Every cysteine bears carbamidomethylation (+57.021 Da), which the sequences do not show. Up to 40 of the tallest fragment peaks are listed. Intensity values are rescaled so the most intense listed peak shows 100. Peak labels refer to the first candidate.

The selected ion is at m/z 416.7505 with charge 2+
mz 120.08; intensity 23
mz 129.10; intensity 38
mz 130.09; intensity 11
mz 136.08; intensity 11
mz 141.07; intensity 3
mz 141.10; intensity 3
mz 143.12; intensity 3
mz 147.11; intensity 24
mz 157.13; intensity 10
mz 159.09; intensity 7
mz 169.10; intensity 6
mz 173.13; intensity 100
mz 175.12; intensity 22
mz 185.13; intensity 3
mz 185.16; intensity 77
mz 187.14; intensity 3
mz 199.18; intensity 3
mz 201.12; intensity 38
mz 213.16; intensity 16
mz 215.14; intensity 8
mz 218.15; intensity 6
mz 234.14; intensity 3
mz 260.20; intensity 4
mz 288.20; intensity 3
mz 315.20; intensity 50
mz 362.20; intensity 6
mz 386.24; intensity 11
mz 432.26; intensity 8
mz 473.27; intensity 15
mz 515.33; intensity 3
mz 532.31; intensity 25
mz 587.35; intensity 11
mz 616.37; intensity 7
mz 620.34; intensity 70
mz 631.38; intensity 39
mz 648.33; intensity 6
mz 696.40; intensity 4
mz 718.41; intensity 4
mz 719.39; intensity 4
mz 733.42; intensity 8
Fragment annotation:
147.11,y1 +K
218.15,y2 +A
315.20,y3 +P
386.24,y4 +A
473.27,y5 +S
620.34,y6 +F
733.42,y7 +I
213.16,b2 +VI
129.10,y1-H2O
130.09,y1-NH3
201.12,y2-NH3
185.16,a2
141.10,AP-CO internal
169.10,AP internal
120.08,imm. F
Possible peptides:
1. VIFSAPAK (near certain, 99%)
Theoretical neutral mass: 831.4854 Da
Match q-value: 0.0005
Measured neutral mass: 831.486 Da
Residues the ladder does not order: none

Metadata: The digestion used trypsin. The fragments were produced by HCD.